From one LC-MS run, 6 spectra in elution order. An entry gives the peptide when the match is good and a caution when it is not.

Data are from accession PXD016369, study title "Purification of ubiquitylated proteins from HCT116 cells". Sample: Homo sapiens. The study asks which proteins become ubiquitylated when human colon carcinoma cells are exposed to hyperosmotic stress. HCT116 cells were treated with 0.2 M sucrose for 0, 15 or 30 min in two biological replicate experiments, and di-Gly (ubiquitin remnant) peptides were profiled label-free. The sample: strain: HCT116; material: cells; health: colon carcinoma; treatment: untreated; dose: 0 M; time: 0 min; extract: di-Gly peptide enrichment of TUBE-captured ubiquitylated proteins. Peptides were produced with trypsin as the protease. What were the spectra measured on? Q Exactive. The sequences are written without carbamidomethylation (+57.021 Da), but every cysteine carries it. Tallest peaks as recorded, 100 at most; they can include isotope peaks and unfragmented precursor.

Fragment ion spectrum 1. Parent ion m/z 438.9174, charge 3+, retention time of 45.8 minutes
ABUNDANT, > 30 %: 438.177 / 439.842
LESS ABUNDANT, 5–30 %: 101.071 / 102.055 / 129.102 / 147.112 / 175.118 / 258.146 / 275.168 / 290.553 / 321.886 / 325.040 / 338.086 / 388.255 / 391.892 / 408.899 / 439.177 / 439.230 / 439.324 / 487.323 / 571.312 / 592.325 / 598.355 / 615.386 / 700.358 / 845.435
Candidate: KK[GG]EAEQVLQK
Estimated probability: 65%
Alternative assignments: K[GG]KEAEQVLQK - 35%
The doubt is over which residue is modified.
Protein: Non-structural maintenance of chromosomes element 1 homolog (NSMCE1, Q8WV22); Neutral mass: 1313.730 Da
Assigned peaks, taking the likeliest candidate: 101.071: Imm-Q, 102.055: Imm-E, 129.102: y1-H2O, 147.112: y1, 258.146: y2-NH3, 275.168: y2, 388.255: y3, 487.323: y4, 571.312: b4, 598.355: y5-NH3, 615.386: y5, 700.358: b5

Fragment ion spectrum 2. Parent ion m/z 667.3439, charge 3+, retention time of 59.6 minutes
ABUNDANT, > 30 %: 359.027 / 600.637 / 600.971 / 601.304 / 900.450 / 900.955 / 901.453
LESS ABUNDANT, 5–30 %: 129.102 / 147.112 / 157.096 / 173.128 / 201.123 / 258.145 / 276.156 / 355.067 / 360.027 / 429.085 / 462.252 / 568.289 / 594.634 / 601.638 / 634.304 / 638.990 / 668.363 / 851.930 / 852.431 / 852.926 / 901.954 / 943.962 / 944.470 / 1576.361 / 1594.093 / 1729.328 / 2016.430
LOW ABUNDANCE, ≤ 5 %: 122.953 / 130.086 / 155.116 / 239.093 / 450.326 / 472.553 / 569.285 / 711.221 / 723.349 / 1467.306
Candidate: ISPPIKEEETK[GG]GDSVEK
Estimated probability: 65%
Alternative assignments: ISPPIK[GG]EEETKGDSVEK - 25%
The doubt is over which residue is modified.
Protein: Zinc finger CCCH domain-containing protein 14 (ZC3H14, Q6PJT7); Neutral mass: 1999.010 Da
Assigned peaks, taking the likeliest candidate: 129.102: y1-H2O, 130.086: y1-NH3, 147.112: y1, 173.128: a2, 201.123: b2, 258.145: y2-H2O, 276.156: y2, 462.252: y4, 568.289: y14 3+, 600.637: y15 3+, 600.971: y15 3+ M+1, 601.304: y15 3+ M+2, 601.638: y15 3+ M+3, 634.304: y6, 851.930: y14 2+, 852.431: y14 2+ M+1, 852.926: y14 2+ M+2, 900.450: y15 2+, 900.955: y15 2+ M+1, 901.453: y15 2+ M+2, 901.954: y15 2+ M+3, 943.962: y16 2+, 944.470: y16 2+ M+1

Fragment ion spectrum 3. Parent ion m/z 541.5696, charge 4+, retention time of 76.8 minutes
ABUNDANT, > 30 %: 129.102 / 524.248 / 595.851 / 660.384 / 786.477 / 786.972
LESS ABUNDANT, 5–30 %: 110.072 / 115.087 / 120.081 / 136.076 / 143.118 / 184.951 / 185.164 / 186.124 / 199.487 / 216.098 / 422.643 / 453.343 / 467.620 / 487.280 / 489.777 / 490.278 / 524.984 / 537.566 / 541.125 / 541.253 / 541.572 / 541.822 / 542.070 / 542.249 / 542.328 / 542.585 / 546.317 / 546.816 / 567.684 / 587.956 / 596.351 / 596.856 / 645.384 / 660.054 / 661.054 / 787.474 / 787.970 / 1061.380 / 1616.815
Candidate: GKFMKPGKVVLVLAGRYSGR
Estimated probability: 90%
Alternative assignments: -
PTMs: none; Chemical formula: C99H167N29O23S; Theoretical neutral mass: 2162.2510 Da; Share of listed intensity explained: 35%; Protein: Large ribosomal subunit protein eL27 (RPL27, P61353); Neutral mass: 2162.249 Da
Assigned peaks: 120.081: Imm-F, 136.076: Imm-Y, 186.124: b2, 487.280: b9 2+, 489.777: y9 2+, 490.278: y9 2+ M+1, 546.317: y10 2+, 546.816: y10 2+ M+1, 595.851: y11 2+, 596.351: y11 2+ M+1, 596.856: y11 2+ M+2, 645.384: y12 2+, 660.054: y18 3+, 660.384: y18 3+ M+1, 786.477: y15 2+

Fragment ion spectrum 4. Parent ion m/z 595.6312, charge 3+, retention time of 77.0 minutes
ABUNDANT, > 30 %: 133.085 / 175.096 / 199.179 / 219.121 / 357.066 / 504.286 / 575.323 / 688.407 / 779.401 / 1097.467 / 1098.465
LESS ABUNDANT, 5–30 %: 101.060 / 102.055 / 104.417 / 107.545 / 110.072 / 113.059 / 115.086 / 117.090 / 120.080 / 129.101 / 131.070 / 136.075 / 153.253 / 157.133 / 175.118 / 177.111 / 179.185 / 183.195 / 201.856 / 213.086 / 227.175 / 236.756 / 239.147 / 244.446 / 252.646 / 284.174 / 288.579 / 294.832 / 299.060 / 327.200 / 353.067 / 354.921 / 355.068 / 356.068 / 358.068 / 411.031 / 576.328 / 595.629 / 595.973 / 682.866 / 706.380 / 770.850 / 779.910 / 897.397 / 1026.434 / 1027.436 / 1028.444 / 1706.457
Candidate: [Gln->pyro-Glu]-QELEREEEALASK[GG]R
Estimated probability: 90%
Alternative assignments: -
PTMs: cyclisation to pyroglutamate on the N-terminus and a diglycine remnant of ubiquitin on K13; Chemical formula: C73H121N23O29; Theoretical neutral mass: 1783.8701 Da; Share of listed intensity explained: 35%; Protein: Smoothelin (SMTN, P53814); Neutral mass: 1783.872 Da
Assigned peaks: 102.055: Imm-E, 175.118: y1, 213.086: a2, 252.646: y3 2+, 504.286: y3, 575.323: y4, 576.328: y4 M+1, 595.629: prec 3+, 688.407: y5, 897.397: b7, 1026.434: b8, 1027.436: b8 M+1, 1028.444: b8 M+2, 1097.467: b9, 1098.465: b9 M+1

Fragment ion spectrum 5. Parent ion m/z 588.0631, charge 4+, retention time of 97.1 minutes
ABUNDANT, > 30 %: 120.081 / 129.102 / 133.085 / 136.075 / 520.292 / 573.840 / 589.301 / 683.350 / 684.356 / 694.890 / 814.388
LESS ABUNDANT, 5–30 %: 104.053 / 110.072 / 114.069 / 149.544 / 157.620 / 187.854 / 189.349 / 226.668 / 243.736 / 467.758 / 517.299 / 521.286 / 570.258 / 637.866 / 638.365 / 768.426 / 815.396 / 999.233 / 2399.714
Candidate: HKNNKVNVVLQNFMYTMLR
Estimated probability: 90%
Alternative assignments: -
PTMs: none; Chemical formula: C104H169N31O27S2; Theoretical neutral mass: 2348.2246 Da; Share of listed intensity explained: 65%; Protein: Protein SDA1 homolog (SDAD1, Q9NVU7); Neutral mass: 2348.223 Da
Assigned peaks: 104.053: Imm-M, 110.072: Imm-H, 120.081: Imm-F, 136.075: Imm-Y, 467.758: b8 2+, 517.299: b9 2+, 520.292: y4, 573.840: b10 2+, 637.866: b11 2+, 638.365: b11 2+ M+1, 683.350: y5, 684.356: y5 M+1, 694.890: b12 2+, 768.426: b13 2+, 814.388: y6, 815.396: y6 M+1

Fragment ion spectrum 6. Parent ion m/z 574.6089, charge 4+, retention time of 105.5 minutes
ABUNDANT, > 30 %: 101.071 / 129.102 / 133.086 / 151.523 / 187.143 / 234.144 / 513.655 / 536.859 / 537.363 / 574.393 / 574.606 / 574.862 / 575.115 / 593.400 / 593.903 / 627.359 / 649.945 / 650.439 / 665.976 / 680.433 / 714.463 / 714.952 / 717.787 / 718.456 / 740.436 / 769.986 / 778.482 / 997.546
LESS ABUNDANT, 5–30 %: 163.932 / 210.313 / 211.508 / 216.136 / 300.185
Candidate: GSLARAALQELLSKGLIKLVSK
Estimated probability: 90%
Alternative assignments: -
PTMs: none; Chemical formula: C103H187N29O29; Theoretical neutral mass: 2294.4050 Da; Share of listed intensity explained: 65%; Protein: Small ribosomal subunit protein eS25 (RPS25, P62851); Neutral mass: 2294.406 Da
Assigned peaks: 101.071: Imm-Q, 129.102: y1-H2O, 216.136: y2-H2O, 234.144: y2, 536.859: y10 2+, 537.363: y10 2+ M+1, 574.606: prec 4+, 574.862: prec 4+ M+1, 575.115: prec 4+ M+2, 593.400: y11 2+, 593.903: y11 2+ M+1, 627.359: b7, 649.945: y12 2+, 714.463: y13 2+, 717.787: y20 3+, 740.436: b8, 769.986: y14-NH3 2+, 778.482: y14 2+, 997.546: b10